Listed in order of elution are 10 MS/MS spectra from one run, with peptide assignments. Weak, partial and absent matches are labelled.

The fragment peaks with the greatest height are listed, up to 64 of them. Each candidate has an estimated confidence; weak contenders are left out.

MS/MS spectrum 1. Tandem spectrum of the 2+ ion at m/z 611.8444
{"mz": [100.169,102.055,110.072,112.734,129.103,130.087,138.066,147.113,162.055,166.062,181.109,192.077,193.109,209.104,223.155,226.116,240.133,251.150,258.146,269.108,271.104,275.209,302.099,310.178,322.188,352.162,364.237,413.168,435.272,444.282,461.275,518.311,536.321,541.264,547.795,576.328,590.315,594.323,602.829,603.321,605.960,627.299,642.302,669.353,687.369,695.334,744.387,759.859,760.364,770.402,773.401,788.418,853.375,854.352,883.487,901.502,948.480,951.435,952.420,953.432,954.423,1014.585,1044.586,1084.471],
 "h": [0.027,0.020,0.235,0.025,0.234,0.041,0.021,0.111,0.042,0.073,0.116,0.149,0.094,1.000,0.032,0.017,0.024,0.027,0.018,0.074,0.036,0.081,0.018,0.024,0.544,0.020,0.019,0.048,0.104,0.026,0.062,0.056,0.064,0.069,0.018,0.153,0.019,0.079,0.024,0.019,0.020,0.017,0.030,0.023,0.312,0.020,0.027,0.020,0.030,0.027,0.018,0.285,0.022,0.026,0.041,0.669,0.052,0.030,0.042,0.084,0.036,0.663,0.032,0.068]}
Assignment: AHIITPEGEKK - 0.99
Matched intensity: 80%; Source protein: L-sulfolactate dehydrogenase/(S)-hydroxyglutaric acid dehydrogenase (comC, Q6LY58); Measured neutral mass: 1221.674 Da
Peak annotations: 147.113: y1; 275.209: y2; 461.275: y4; 590.315: y5; 687.369: y6; 788.418: y7; 901.502: y8; 1014.585: y9; 576.328: y10^2; 209.104: b2; 322.188: b3; 435.272: b4; 536.321: b5; 948.480: b9; 129.103: y1-H2O; 130.087: y1-NH3; 669.353: y6-H2O; 770.402: y7-H2O; 883.487: y8-H2O; 518.311: b5-H2O; 181.109: a2; 223.155: int. HI-CO; 240.133: int. EK-H2O; 251.150: int. HI; 258.146: int. EK; 364.237: int. HII; 413.168: int. PEGE; 541.264: int. PEGEK; 102.055: imm. E; 110.072: imm. H

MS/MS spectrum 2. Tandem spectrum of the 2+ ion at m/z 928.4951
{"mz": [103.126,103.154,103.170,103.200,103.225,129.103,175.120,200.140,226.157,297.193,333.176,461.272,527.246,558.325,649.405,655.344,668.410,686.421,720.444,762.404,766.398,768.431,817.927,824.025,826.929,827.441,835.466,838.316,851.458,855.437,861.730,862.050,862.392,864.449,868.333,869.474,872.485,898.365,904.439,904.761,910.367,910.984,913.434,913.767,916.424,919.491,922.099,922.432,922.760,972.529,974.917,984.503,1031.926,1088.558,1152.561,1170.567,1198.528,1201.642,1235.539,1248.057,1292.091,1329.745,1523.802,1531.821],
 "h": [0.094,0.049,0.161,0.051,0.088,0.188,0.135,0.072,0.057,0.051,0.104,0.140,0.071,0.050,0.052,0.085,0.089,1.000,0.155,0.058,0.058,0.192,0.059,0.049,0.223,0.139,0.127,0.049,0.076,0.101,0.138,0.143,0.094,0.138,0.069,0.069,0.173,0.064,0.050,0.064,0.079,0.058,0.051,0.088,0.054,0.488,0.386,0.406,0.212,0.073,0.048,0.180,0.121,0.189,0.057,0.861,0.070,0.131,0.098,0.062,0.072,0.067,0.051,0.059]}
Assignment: GPGLSDKITDADPKKEGK - 0.99
Matched intensity: 55%; Source protein: 2,3-bisphosphoglycerate-independent phosphoglycerate mutase (apgM, Q6LXB3); Measured neutral mass: 1854.976 Da
Peak annotations: 333.176: y3; 461.272: y4; 686.421: y6; 872.485: y8; 1088.558: y10; 1201.642: y11; 1329.745: y12; 1531.821: y14; 766.398: y14^2; 851.458: y16^2; 527.246: b6; 655.344: b7; 768.431: b8; 869.474: b9; 984.503: b10; 1170.567: b12; 1523.802: b15; 762.404: b15^2; 826.929: b16^2; 855.437: b17^2; 129.103: y1-H2O; 668.410: y6-H2O; 1152.561: b12-H2O; 817.927: b16-H2O^2; 919.491: parent-H2O^2; 226.157: int. PK

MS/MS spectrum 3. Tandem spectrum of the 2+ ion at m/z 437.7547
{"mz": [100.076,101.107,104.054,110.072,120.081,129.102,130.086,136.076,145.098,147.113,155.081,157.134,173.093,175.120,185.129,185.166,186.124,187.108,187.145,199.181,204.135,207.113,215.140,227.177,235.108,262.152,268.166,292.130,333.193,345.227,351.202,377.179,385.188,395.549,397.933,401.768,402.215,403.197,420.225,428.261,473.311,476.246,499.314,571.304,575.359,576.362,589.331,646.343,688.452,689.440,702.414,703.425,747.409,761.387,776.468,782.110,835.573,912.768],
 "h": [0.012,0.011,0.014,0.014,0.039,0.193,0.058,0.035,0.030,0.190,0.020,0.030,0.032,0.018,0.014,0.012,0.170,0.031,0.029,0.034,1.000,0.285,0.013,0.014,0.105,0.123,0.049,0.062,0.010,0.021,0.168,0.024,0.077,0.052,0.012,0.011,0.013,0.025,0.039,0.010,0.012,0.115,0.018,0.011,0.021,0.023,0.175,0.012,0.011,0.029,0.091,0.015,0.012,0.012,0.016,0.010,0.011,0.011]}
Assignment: ATIIVDSR - 0.99
Matched intensity: 18%; Source protein: Helix-hairpin-helix motif:DEAD/DEAH box helicase:Helicase, C-terminal:Helix-hairpin-helix DNA-binding, class 1:ERCC4 domain (MMP1395, Q6LXF6); Measured neutral mass: 873.495 Da
Peak annotations: 175.120: y1; 262.152: y2; 377.179: y3; 476.246: y4; 589.331: y5; 702.414: y6; 173.093: b2; 155.081: b2-H2O; 268.166: b3-H2O; 145.098: a2

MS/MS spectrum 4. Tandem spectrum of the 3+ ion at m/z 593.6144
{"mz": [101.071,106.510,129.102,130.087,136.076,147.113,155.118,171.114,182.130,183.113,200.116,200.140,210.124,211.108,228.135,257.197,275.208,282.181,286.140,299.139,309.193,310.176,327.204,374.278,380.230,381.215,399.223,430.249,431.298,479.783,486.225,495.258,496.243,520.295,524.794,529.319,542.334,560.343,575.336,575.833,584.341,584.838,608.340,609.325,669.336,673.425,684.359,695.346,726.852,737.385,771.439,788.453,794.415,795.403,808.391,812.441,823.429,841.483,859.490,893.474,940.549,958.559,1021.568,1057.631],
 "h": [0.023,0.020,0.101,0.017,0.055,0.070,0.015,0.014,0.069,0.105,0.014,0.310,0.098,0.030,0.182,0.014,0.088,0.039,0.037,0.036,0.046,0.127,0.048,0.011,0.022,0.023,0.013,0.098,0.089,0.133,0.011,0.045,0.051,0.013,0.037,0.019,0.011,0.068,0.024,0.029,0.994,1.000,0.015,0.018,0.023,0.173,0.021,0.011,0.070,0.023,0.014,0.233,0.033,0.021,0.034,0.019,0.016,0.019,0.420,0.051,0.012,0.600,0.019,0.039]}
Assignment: YYDSSDPKKYDELR - 0.90
Matched intensity: 5%; Source protein: H+-transporting two-sector ATPase, A subunit (MMP0408, Q6M063); Measured neutral mass: 1777.821 Da
Peak annotations: 695.346: y5; 823.429: y6; 524.794: y8^2; 669.336: y11^2; 726.852: y12^2; 808.391: y13^2; 299.139: a2; 136.076: imm. Y
Looks chimeric with: QVVADLEGVKK/2 at m/z 593.35, with 147.113: y1; 228.135: b2; 275.208: y2; 327.204: b3; 374.278: y3; 431.298: y4; 560.343: y5; 673.425: y6; 788.453: y7; 859.490: y8; 958.559: y9; 1057.631: y10

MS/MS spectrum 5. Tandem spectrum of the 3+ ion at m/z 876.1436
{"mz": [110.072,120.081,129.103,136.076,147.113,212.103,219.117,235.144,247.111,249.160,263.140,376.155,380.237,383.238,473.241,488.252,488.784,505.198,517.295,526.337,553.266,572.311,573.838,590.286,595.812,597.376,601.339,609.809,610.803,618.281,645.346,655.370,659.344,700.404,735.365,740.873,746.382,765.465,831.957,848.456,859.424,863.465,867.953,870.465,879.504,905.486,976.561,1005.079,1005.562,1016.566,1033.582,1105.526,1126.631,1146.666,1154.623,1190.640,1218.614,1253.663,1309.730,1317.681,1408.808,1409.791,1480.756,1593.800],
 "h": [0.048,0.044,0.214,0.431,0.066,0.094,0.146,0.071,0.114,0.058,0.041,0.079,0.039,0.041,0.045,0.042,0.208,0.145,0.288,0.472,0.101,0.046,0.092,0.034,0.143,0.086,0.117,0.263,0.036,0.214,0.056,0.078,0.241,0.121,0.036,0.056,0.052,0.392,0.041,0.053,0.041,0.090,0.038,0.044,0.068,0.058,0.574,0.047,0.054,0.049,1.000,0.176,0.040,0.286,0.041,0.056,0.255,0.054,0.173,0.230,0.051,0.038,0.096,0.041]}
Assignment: M[Oxidation]VEEIKPDFIVYIGPNPAAPGPKK - 0.99
Matched intensity: 84%; Source protein: F420-dependent methylenetetrahydromethanopterin dehydrogenase (mtd, Q6M099); Measured neutral mass: 2625.409 Da
Peak annotations: 147.113: y1; 526.337: y5; 597.376: y6; 765.465: y8; 383.238: y8^2; 879.504: y9; 976.561: y10; 488.784: y10^2; 1033.582: y11; 517.295: y11^2; 1146.666: y12; 573.838: y12^2; 1309.730: y13; 655.370: y13^2; 1408.808: y14; 247.111: b2; 376.155: b3; 505.198: b4; 618.281: b5; 746.382: b6; 1105.526: b9; 553.266: b9^2; 1218.614: b10; 609.809: b10^2; 1317.681: b11; 659.344: b11^2; 1480.756: b12; 740.873: b12^2; 129.103: y1-H2O; 219.117: a2; 590.286: a5; 870.465: parent-NH3^3; 212.103: int. PN; 235.144: int. VY-CO; 263.140: int. VY; 473.241: int. PDFI; 488.252: int. KPDF; 572.311: int. PDFIV; 120.081: imm. F; 136.076: imm. Y

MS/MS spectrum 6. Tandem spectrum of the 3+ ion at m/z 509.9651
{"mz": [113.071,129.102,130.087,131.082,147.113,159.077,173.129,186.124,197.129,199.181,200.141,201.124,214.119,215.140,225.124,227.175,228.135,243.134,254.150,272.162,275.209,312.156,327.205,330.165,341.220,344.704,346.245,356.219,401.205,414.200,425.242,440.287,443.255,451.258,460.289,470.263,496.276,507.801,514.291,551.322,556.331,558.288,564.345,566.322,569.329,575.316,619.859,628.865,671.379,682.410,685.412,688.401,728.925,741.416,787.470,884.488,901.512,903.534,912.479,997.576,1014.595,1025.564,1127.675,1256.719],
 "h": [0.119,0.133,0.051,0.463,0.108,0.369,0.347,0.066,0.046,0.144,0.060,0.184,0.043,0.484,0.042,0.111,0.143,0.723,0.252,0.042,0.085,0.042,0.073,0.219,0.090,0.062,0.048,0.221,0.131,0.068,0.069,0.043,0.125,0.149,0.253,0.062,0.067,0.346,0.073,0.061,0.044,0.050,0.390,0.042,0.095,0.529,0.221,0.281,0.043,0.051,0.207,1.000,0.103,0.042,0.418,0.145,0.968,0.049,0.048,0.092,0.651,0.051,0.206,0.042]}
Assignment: ASLEILNVLDNAKK - 0.99
Matched intensity: 94%; Source protein: Large ribosomal subunit protein uL22 (rpl22, P62649); Measured neutral mass: 1526.873 Da
Peak annotations: 147.113: y1; 275.209: y2; 346.245: y3; 460.289: y4; 575.316: y5; 688.401: y6; 344.704: y6^2; 787.470: y7; 901.512: y8; 451.258: y8^2; 1014.595: y9; 507.801: y9^2; 1127.675: y10; 564.345: y10^2; 1256.719: y11; 628.865: y11^2; 685.412: y12^2; 728.925: y13^2; 159.077: b2; 272.162: b3; 401.205: b4; 514.291: b5; 741.416: b7; 129.102: y1-H2O; 130.087: y1-NH3; 558.288: y5-NH3; 671.379: y6-NH3; 884.488: y8-NH3; 997.576: y9-NH3; 619.859: y11-H2O^2; 254.150: b3-H2O; 496.276: b5-H2O; 131.082: a2; 173.129: int. SL-CO; 186.124: int. NV-CO; 199.181: int. IL-CO; 200.141: int. AK; 201.124: int. SL; 214.119: int. NV; 215.140: int. LE-CO; 225.124: int. LE-H2O; 227.175: int. IL; 228.135: int. LN; 243.134: int. LE; 312.156: int. SLE-H2O; 327.205: int. LNV; 330.165: int. SLE; 341.220: int. ILN; 356.219: int. LEI; 414.200: int. LDNA; 440.287: int. ILNV; 443.255: int. SLEI; 470.263: int. EILN

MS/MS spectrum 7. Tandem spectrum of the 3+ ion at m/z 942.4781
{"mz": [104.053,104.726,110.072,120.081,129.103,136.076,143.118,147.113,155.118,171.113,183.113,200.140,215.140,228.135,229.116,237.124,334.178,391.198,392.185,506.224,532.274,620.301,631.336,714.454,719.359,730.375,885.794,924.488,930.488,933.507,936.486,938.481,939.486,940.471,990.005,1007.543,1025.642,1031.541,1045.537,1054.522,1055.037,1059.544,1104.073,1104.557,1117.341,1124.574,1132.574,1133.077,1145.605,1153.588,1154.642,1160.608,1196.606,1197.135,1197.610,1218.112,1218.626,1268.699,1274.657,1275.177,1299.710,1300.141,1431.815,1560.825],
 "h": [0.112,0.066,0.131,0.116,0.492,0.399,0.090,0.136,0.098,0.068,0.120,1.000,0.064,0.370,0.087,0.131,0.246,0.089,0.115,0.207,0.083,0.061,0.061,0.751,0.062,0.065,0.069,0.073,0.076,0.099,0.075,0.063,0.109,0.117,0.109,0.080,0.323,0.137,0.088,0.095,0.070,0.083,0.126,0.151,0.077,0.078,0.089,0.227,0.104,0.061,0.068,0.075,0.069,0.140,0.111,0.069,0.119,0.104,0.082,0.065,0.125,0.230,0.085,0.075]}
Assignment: NIYDIVEVGMM[Oxidation]EFNEPTIPQTIKK - 0.45; alternatively NIYDIVEVGM[Oxidation]MEFNEPTIPQTIKK - 0.45
Source protein: Sirohydrochlorin cobaltochelatase (cbiX, P61819); Measured neutral mass: 2824.412 Da
Peak annotations for the leading candidate: 147.113: y1; 714.454: y6; 1025.642: y9; 1268.699: y11; 940.471: y16^2; 990.005: y17^2; 1054.522: y18^2; 1104.073: y19^2; 1160.608: y20^2; 1218.112: y21^2; 228.135: b2; 391.198: b3; 506.224: b4; 129.103: y1-H2O; 1045.537: y18-H2O^2; 200.140: a2; 936.486: parent-H2O^3; 215.140: int. TI; 392.185: int. IYD; 104.053: imm. M; 120.081: imm. F; 136.076: imm. Y
Looks chimeric with: AVYVKFEISQELEEKTAEVVANAEK/3 at m/z 942.16, with 171.113: b2; 334.178: b3; 532.274: y5; 930.488: y9; 1031.541: y10

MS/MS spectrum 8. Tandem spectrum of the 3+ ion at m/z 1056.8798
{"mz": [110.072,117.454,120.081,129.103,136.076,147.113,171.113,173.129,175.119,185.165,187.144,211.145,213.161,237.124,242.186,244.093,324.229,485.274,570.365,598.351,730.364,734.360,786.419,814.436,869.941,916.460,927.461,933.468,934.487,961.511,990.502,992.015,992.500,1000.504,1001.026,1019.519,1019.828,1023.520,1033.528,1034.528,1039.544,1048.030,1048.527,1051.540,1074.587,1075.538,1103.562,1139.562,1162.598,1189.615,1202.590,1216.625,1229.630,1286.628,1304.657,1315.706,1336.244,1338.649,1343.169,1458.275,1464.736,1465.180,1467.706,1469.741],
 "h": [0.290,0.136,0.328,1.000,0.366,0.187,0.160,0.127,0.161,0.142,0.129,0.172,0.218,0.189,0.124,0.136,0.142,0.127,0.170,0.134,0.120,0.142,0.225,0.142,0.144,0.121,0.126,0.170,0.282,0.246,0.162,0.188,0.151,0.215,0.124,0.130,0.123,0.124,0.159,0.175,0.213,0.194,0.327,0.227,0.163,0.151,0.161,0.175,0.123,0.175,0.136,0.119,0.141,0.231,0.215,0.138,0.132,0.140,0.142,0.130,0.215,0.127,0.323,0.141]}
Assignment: IKNELNYDIIVDGTIYDDIFEDRPGIK - 0.99
Matched intensity: 47%; Source protein: NAD/GMP synthase domain-containing protein (MMP1239, Q6LXV7); Measured neutral mass: 3167.618 Da
Peak annotations: 147.113: y1; 570.365: y5; 814.436: y7; 961.511: y8; 1074.587: y9; 1189.615: y10; 1304.657: y11; 1467.706: y12; 734.360: y12^2; 869.941: y15^2; 927.461: y16^2; 1033.528: y18^2; 242.186: b2; 485.274: b4; 598.351: b5; 990.502: b8; 1103.562: b9; 1315.706: b11; 1048.030: b18^2; 129.103: y1-H2O; 1286.628: y11-H2O; 1469.741: b13-H2O; 120.081: imm. F; 136.076: imm. Y; 1048.527: b18^2+i

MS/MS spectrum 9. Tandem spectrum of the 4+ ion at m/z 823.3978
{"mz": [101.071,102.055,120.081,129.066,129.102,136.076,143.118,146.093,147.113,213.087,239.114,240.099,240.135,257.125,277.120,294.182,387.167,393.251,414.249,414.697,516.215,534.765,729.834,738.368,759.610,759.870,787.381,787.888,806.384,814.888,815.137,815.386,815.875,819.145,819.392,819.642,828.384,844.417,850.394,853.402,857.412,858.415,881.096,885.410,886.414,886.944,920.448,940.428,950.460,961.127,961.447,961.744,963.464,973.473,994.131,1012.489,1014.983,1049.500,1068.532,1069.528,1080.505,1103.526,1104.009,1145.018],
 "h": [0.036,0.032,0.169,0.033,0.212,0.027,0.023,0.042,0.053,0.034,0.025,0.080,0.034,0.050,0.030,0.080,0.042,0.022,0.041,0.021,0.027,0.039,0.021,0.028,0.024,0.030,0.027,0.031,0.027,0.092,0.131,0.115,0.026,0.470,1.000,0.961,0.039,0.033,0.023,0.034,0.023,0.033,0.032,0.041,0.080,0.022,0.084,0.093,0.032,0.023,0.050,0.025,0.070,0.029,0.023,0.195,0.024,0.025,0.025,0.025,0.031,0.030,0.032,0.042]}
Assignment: QQFETQLKEMEKAIEEMEKSDSEEVFK - 0.90
Matched intensity: 69%; Source protein: Prefoldin subunit beta (pfdB, Q6M0M5); Measured neutral mass: 3289.562 Da
Peak annotations: 147.113: y1; 294.182: y2; 393.251: y3; 738.368: y6; 853.402: y7; 940.428: y8; 1068.532: y9; 534.765: y9^2; 850.394: y14^2; 257.125: b2; 129.102: y1-H2O; 239.114: b2-H2O; 240.099: b2-NH3; 387.167: b3-NH3; 516.215: b4-NH3; 857.412: b7-H2O; 787.381: b13-H2O^2; 787.888: b13-NH3^2; 844.417: b14-NH3^2; 973.473: b16-NH3^2; 101.071: a1; 819.145: parent-NH3^4; 102.055: imm. E; 120.081: imm. F; 819.392: parent-NH3^4+i; 819.642: parent-NH3^4+2i; 1069.528: y9+i

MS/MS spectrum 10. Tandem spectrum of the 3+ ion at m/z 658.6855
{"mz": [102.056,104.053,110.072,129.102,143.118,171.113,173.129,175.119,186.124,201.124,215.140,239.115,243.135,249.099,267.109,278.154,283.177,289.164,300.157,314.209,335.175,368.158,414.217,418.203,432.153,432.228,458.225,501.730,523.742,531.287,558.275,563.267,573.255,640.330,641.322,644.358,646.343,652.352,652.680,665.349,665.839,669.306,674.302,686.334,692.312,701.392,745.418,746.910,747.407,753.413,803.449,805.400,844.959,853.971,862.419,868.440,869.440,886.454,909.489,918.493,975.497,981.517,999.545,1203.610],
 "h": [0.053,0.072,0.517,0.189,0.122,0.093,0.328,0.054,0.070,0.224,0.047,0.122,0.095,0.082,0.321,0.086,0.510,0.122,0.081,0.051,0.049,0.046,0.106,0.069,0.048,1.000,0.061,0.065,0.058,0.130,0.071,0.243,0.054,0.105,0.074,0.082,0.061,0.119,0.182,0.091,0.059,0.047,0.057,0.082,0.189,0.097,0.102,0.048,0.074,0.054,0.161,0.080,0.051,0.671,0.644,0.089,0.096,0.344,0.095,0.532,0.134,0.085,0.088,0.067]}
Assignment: TVLENTLDLLGIEMPGKM - 0.99
Matched intensity: 56%; Source protein: Arginine--tRNA ligase (argS, Q6LYG5); Measured neutral mass: 1973.035 Da
Peak annotations: 278.154: y2; 335.175: y3; 432.228: y4; 563.267: y5; 692.312: y6; 805.400: y7; 862.419: y8; 975.497: y9; 1203.610: y11; 201.124: b2; 314.209: b3; 886.454: b8; 999.545: b9; 414.217: y4-H2O; 674.302: y6-H2O; 640.330: b6-H2O; 641.322: b6-NH3; 753.413: b7-H2O; 868.440: b8-H2O; 981.517: b9-H2O; 173.129: a2; 652.680: parent-H2O^3; 143.118: int. LG-CO; 171.113: int. LG; 186.124: int. GK; 215.140: int. TL; 243.135: int. LE; 283.177: int. PGK; 300.157: int. GIE; 458.225: int. LENT; 102.056: imm. E; 104.053: imm. M; 869.440: b8-H2O+i

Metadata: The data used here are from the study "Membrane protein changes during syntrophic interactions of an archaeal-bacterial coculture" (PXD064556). The study covers Nitratidesulfovibrio vulgaris str. Hildenborough and Methanococcus maripaludis S2. Sample details: treatment: monoculture; material: whole cells; medium: CCMA medium, anaerobic, 37 °C; time: stationary phase. Proteins were digested with trypsin. Recorded with HCD fragmentation (instrument: Orbitrap Exploris 480).